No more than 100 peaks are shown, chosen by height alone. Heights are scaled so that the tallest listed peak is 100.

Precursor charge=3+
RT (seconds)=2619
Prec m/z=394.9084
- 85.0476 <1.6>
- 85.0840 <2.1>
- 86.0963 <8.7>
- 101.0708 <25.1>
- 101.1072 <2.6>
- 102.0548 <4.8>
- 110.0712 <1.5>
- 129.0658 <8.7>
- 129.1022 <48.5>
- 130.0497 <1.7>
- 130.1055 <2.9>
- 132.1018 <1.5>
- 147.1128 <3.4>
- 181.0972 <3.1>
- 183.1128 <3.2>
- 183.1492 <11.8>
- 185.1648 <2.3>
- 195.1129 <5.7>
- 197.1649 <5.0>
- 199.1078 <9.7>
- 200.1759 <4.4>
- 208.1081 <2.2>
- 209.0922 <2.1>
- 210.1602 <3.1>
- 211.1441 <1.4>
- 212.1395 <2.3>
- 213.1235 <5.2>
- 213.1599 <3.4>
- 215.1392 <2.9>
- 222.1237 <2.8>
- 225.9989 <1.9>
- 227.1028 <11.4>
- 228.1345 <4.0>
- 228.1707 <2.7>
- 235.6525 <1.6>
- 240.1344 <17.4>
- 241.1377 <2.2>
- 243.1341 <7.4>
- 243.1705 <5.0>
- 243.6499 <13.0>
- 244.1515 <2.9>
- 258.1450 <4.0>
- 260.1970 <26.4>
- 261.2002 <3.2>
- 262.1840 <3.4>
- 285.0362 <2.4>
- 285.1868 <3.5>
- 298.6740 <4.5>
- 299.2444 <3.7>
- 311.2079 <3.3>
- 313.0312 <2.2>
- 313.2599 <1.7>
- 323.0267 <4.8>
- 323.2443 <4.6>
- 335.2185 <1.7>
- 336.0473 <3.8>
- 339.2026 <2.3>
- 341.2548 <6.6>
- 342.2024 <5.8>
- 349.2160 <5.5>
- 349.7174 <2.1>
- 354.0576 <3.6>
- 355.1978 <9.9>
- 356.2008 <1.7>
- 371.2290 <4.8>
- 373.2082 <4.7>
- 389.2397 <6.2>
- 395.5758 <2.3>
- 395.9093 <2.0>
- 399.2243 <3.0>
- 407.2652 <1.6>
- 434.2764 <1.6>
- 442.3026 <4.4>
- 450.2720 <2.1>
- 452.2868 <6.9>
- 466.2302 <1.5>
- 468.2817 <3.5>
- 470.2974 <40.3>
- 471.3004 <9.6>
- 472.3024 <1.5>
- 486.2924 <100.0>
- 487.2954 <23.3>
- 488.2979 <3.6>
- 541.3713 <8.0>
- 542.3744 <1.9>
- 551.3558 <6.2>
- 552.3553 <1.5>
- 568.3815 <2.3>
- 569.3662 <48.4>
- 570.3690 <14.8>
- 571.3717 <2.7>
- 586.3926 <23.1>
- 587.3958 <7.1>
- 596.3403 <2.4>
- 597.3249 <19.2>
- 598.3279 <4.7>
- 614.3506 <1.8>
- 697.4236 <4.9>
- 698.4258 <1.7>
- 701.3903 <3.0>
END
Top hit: KVLEVQPEKL
Estimated probability: 99%
Modifications: none | Molecular formula: C54H95N13O16 | Monoisotopic mass: 1181.7020 Da | Share of listed intensity explained: 73% | Bonds covered: 8 of 9 | Protein: Pumilio homolog 3 (PUM3, Q15397) | Protein positions: 293-302 | Precursor neutral mass: 1181.703 Da | Order taken from the database: K1-V2
Assigned peaks: 486.2924 = y4 | 569.3662 = b5 | 470.2974 = b4 | 260.1970 = y2 | 101.0708 = Imm-Q | 487.2954 = y4 M+1 | 597.3249 = y5-NH3 | 240.1344 = EK-H2O internal | 570.3690 = b5 M+1 | 243.6499 = y4 2+ | 227.1028 = PE internal | 355.1978 = PEK internal | 199.1078 = PE-CO internal | 471.3004 = b4 M+1 | 86.0963 = Imm-L/I | 541.3713 = a5 | 243.1341 = LE internal | 452.2868 = b4-H2O | 341.2548 = b3 | 389.2397 = y3 | 551.3558 = b5-H2O | 342.2024 = VLE internal | 349.2160 = b6 2+ | 243.1705 = y2-NH3 | 697.4236 = b6 | 371.2290 = y3-H2O | 102.0548 = Imm-E | 598.3279 = y5-NH3 M+1 | 323.2443 = b3-H2O | 298.6740 = y5-H2O 2+ | 200.1759 = a2 | 442.3026 = a4 | 228.1345 = VQ internal | 258.1450 = EK internal | 488.2979 = y4 M+2 | 468.2817 = y4-H2O | 285.1868 = b5 2+ | 213.1599 = VL internal | 261.2002 = y2 M+1 | 210.1602 = b2-H2O | 215.1392 = LE-CO internal | 244.1515 = y4 2+ M+1 | 571.3717 = b5 M+2 | 228.1707 = b2 | 101.1072 = a1 | 596.3403 = y5-H2O | 185.1648 = VL-CO internal | 241.1377 = EK-H2O internal M+1 | 209.0922 = PE-H2O internal | 349.7174 = b6 2+ M+1 | 542.3744 = a5 M+1 | 614.3506 = y5 | 698.4258 = b6 M+1 | 313.2599 = a3 | 356.2008 = PEK internal M+1 | 235.6525 = b4 2+ | 472.3024 = b4 M+2 | 132.1018 = y1 | 552.3553 = b5-H2O M+1 | 211.1441 = b2-NH3

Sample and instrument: Organism(s): Homo sapiens. These are peptides measured without any protease digest. The fragmentation method was HCD, and the measurements were made on Orbitrap Fusion.